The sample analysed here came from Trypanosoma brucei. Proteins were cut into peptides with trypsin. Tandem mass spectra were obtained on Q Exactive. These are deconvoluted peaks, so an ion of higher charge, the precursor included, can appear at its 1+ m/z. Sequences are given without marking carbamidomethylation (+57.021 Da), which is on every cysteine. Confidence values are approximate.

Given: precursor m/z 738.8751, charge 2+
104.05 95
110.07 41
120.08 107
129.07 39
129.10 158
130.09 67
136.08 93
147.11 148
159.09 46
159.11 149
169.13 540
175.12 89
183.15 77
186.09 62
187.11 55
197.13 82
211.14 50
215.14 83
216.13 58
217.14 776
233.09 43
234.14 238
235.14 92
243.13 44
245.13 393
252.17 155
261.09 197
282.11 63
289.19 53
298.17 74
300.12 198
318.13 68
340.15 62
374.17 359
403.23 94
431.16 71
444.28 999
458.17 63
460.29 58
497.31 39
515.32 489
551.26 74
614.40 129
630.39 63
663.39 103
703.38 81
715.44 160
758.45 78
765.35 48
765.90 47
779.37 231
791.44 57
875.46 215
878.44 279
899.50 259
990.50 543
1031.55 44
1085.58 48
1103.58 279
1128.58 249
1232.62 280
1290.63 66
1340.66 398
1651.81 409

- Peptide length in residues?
  The peptide is 13 residues long.

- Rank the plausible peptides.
  IMELDCTVAPLSK
How sure: 0.99

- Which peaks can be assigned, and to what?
  m/z 147.11: y(1)+
m/z 234.14: y(2)+
m/z 444.28: y(4)+
m/z 515.32: y(5)+
m/z 715.44: y(7)+
m/z 875.46: y(8)+
m/z 990.50: y(9)+
m/z 1103.58: y(10)+
m/z 1232.62: y(11)+
m/z 245.13: b(2)+
m/z 374.17: b(3)+
m/z 129.10: y(1)-H2O+
m/z 130.09: y(1)-NH3+
m/z 216.13: y(2)-H2O+
m/z 497.31: y(5)-H2O+
m/z 217.14: a(2)+
m/z 183.15: internal PL-CO
m/z 211.14: internal PL
m/z 215.14: internal EL-CO
m/z 233.09: internal ME-CO
m/z 243.13: internal EL
m/z 261.09: internal ME
m/z 298.17: internal PLS
m/z 104.05: Imm-M

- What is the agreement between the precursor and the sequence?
  The m/z calculates to 738.8755, so the error is -0.5 ppm.

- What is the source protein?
  Flagellar attachment zone protein 1 conserved domain-containing protein (Tb09.160.1160, Q38FS0), residues 188 to 200 (shared; other genes: 1).

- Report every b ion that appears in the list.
  b2 and b3.

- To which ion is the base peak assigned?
  The signal at m/z 444.28 corresponds to y(4)+, namely the last 4 residues (PLSK), charge 1+.